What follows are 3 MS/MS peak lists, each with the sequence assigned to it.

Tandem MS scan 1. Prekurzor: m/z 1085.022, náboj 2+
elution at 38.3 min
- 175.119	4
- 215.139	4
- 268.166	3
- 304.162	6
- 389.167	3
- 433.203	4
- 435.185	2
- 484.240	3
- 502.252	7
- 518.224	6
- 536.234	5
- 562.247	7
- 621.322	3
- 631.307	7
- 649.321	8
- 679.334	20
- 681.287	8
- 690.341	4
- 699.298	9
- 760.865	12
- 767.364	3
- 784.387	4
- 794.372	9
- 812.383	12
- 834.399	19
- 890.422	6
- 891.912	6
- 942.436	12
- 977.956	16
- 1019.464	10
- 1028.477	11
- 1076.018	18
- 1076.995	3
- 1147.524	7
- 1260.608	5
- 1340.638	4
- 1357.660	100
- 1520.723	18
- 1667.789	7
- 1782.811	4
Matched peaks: {"175.119": "y1", "304.162": "y2", "433.203": "y3", "562.247": "y4", "690.341": "y5", "890.422": "y7", "1019.464": "y8", "1147.524": "y9", "1260.608": "y10", "1357.660": "y11", "679.334": "y11²⁺", "1520.723": "y12", "760.865": "y12²⁺", "1667.789": "y13", "834.399": "y13²⁺", "1782.811": "y14", "891.912": "y14²⁺", "942.436": "y15²⁺", "977.956": "y16²⁺", "1028.477": "y17²⁺", "215.139": "b2", "502.252": "b5", "649.321": "b6", "812.383": "b7", "1340.638": "y11-NH3", "268.166": "b3-H2O", "484.240": "b5-H2O", "631.307": "b6-H2O", "794.372": "b7-H2O", "621.322": "a6", "784.387": "a7", "1076.018": "parent-H2O²⁺", "389.167": "int(TATD)", "435.185": "int(ATDF)"}
Leading candidate: ITATDFYPLQEEAKEEER
Confidence: 0.99
Mods: none; Formula: C95H145N23O35; Calculated monoisotopic mass: 2168.0273 Da; Share of listed intensity explained: 92%; Bond coverage: 16 of 17; Order not fixed by the main ion series: E12-A13

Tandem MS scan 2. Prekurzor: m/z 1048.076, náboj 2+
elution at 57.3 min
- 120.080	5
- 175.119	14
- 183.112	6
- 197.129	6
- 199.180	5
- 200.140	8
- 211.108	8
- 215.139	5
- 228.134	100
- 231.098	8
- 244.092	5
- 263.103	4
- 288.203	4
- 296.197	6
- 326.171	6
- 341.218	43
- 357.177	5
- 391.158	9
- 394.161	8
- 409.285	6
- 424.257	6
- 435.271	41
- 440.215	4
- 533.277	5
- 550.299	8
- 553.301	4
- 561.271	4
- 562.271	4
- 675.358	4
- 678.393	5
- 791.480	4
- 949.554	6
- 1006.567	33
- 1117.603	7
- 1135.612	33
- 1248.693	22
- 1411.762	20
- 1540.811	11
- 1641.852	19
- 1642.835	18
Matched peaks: {"175.119": "y1", "288.203": "y2", "435.271": "y3", "550.299": "y4", "678.393": "y5", "791.480": "y6", "949.554": "y8", "1006.567": "y9", "1135.612": "y10", "1248.693": "y11", "1411.762": "y12", "1540.811": "y13", "1641.852": "y14", "228.134": "b2", "341.218": "b3", "533.277": "y4-NH3", "1117.603": "y10-H2O", "211.108": "b2-NH3", "200.140": "a2", "197.129": "int(LT-H2O)", "215.139": "int(LT)", "231.098": "int(TE)", "244.092": "int(EGG)", "263.103": "int(DF)", "357.177": "int(IEGG)", "394.161": "int(TEY)", "120.080": "imm. F"}
Leading candidate: LNLLTEYIEGGTLKDFLR
Confidence: 0.99
Mods: none; Formula: C96H155N23O29; Calculated monoisotopic mass: 2094.1361 Da; Share of listed intensity explained: 84%; Bond coverage: 15 of 17; Order not fixed by the main ion series: L1-N2, G11-T12

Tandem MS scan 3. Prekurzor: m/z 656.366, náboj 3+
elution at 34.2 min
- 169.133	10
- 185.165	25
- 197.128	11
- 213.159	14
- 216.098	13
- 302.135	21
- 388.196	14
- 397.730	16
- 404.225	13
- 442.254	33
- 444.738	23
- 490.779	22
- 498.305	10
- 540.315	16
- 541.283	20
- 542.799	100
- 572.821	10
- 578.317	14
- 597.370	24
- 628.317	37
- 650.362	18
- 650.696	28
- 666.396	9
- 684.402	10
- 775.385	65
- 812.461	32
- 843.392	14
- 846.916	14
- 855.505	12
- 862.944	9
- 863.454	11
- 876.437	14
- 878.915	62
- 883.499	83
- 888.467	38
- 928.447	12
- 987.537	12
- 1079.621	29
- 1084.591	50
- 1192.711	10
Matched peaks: {"404.225": "y4", "541.283": "y5", "628.317": "y6", "775.385": "y7", "388.196": "y7²⁺", "888.467": "y8", "444.738": "y8²⁺", "987.537": "y9", "1084.591": "y10", "542.799": "y10²⁺", "578.317": "y11²⁺", "498.305": "b4", "597.370": "b5", "684.402": "b6", "812.461": "b7", "883.499": "b8", "442.254": "b8²⁺", "490.779": "b9²⁺", "1079.621": "b10", "540.315": "b10²⁺", "1192.711": "b11", "666.396": "b6-H2O", "397.730": "b7-H2O²⁺", "855.505": "a8", "650.362": "parent-H2O³⁺", "650.696": "parent-NH3³⁺", "169.133": "int(PV-CO)", "185.165": "int(VL-CO)", "197.128": "int(PV)", "213.159": "int(VL)", "216.098": "int(SQ)"}
Leading candidate: RVLEVSQAPVIFSHSAAR
Confidence: 0.99
Mods: none; Formula: C87H143N27O25; Calculated monoisotopic mass: 1966.0748 Da; Share of listed intensity explained: 83%; Bond coverage: 11 of 17; Order not fixed by the main ion series: R1-E4, S15-R18

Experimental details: Experimental condition: run type: standard. Fragmentation | HCD. The peptides are synthetic standards.